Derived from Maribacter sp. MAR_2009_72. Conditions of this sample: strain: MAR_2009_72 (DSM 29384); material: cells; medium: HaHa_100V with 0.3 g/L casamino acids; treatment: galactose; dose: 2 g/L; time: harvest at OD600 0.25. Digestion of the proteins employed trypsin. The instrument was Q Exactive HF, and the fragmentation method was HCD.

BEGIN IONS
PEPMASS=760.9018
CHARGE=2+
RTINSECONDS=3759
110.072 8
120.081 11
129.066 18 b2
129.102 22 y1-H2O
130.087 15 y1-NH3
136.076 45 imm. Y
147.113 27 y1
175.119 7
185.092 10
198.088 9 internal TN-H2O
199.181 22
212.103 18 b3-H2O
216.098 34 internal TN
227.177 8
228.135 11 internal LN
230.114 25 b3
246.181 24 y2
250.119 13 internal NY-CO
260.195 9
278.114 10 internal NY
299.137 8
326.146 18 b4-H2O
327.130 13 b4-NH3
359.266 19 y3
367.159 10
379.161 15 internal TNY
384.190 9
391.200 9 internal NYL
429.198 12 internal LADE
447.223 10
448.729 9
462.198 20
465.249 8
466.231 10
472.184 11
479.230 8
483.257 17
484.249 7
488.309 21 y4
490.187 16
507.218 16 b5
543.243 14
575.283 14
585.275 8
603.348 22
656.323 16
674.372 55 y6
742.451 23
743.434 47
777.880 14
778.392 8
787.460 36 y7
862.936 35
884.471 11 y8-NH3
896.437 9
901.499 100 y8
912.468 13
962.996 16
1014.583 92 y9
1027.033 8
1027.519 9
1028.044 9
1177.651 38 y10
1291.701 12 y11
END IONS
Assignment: GATNYLNLADEIVK, 99%
PTMs: none; Error: +0.5 ppm; Matched intensity: 60%; Bonds covered: 11 of 13; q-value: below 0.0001; Measured neutral mass: 1519.789 Da